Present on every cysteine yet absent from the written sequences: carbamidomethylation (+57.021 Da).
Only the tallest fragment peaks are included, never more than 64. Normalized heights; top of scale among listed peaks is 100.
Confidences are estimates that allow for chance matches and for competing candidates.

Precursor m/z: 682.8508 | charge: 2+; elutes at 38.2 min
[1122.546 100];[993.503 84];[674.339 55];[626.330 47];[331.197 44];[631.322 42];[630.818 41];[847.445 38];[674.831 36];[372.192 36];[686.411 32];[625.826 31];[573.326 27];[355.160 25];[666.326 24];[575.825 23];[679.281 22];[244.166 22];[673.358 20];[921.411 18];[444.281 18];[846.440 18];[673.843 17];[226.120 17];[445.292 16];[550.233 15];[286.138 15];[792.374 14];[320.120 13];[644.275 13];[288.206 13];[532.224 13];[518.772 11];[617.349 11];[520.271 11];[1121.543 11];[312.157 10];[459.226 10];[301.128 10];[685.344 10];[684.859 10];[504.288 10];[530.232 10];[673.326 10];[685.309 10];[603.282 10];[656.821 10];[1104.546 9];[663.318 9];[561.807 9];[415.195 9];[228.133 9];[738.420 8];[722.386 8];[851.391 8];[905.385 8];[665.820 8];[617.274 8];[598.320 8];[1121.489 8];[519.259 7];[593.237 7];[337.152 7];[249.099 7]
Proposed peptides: {"NKEFCIELSPK": "almost certain"}
Modified residues: only the fixed ones
Mass error: +4.7 ppm
Explained intensity: 54%
Cleavages seen: 9 of 10
Peak assignments: 244.166 -> y2 | 331.197 -> y3 | 444.281 -> y4 | 573.326 -> y5 | 686.411 -> y6 | 846.440 -> y7 | 993.503 -> y8 | 1122.546 -> y9 | 625.826 -> y10 2+ | 372.192 -> b3 | 519.259 -> b4 | 679.281 -> b5 | 792.374 -> b6 | 921.411 -> b7 | 1121.543 -> b9 | 1104.546 -> y9-H2O | 226.120 -> b2-NH3 | 355.160 -> b3-NH3 | 673.843 -> precursor-H2O 2+ | 674.339 -> precursor-NH3 2+ | 550.233 -> int EFCI | 626.330 -> y10 2+ M+1

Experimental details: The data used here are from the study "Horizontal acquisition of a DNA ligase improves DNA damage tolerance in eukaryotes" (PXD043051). organism=Adineta vaga. Sample conditions: material: whole animal soluble protein extract. Peptides were generated by digestion with trypsin. The instrument in this experiment was timsTOF Pro.